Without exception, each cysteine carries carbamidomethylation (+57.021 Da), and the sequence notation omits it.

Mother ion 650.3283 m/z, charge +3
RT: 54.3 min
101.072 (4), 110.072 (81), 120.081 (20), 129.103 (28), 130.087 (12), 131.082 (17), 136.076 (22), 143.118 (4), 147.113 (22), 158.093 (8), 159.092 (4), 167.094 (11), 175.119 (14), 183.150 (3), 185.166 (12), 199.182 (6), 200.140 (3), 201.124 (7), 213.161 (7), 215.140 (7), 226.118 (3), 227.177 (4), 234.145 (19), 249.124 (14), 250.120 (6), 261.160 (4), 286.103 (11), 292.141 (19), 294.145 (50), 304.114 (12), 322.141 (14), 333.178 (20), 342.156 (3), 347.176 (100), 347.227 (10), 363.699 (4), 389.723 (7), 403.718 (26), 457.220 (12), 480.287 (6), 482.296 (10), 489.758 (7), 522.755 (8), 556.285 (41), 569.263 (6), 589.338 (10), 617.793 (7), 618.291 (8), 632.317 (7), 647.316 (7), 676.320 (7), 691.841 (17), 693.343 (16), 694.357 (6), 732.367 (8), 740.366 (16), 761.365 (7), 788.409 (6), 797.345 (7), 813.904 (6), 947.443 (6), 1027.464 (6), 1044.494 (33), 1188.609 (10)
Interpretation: (carb)-RGAEVHLVPWNHDFTK - 99%
PTMs: carbamylation on the N-terminus
Elemental formula: C88H129N27O24
Theoretical neutral mass: 1947.9704 Da
Bond coverage: 9 of 15
Protein's organism: Homo sapiens
Stretches of unproven order: R1-E4, H12-T15
Identified fragments: 147.113: y1, 647.316: y5, 761.365: y6, 947.443: y7, 1044.494: y8, 522.755: y8(2+), 457.220: b4, 556.285: b5, 693.343: b6, 347.176: b6(2+), 403.718: b7(2+), 129.103: y1-H2O, 130.087: y1-NH3, 1027.464: y8-NH3, 676.320: b6-NH3, 788.409: b7-H2O, 185.166: int. LV-CO, 213.161: int. LV, 249.124: int. FT, 110.072: Imm-H, 120.081: Imm-F, 159.092: Imm-W

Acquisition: The sample was sourced from Homo sapiens. The sample: material: liver tissue; method: LC-MS/MS, Q Exactive HF. The proteins underwent trypsin digestion. The fragmentation method was HCD.